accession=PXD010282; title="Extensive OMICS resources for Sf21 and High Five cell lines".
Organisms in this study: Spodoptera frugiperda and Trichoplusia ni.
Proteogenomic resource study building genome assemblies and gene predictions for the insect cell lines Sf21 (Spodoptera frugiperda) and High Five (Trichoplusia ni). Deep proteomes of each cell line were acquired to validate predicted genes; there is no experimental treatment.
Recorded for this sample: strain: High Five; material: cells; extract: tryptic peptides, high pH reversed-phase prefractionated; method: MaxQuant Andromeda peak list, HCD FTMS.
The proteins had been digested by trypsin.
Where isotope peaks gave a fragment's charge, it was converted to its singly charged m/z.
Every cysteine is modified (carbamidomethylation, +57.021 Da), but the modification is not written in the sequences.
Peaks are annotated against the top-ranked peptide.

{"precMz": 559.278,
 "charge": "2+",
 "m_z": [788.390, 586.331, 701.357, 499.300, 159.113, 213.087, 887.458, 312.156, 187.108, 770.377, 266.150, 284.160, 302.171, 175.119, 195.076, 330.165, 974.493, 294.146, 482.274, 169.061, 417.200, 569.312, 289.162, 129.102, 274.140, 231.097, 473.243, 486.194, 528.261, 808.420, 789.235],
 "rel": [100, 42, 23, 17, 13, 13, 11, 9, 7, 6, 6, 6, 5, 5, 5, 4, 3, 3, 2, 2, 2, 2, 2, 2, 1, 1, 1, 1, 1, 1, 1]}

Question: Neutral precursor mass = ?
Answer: Result 1116.541 Da; calc: (m/z − 1.00728) × 2.

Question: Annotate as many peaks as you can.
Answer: int(SV-CO) 159.113 | y1 175.119 | int(SV) 187.108 | b2-H2O 213.087 | b2 231.097 | int(SVS) 274.140 | y2 289.162 | a3 302.171 | b3-H2O 312.156 | b3 330.165 | b4 417.200 | y4-NH3 482.274 | y4 499.300 | y5 586.331 | y6 701.357 | y7-H2O 770.377 | y7 788.390 | y8 887.458 | y9 974.493

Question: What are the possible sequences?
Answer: [+42.0106]-TSVSDSPLNR, very high

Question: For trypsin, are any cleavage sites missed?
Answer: No.

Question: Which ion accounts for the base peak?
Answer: m/z 788.390 = y7; the last 7 residues (SDSPLNR), charge 1+.

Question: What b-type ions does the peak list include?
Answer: b2, b3 and b4.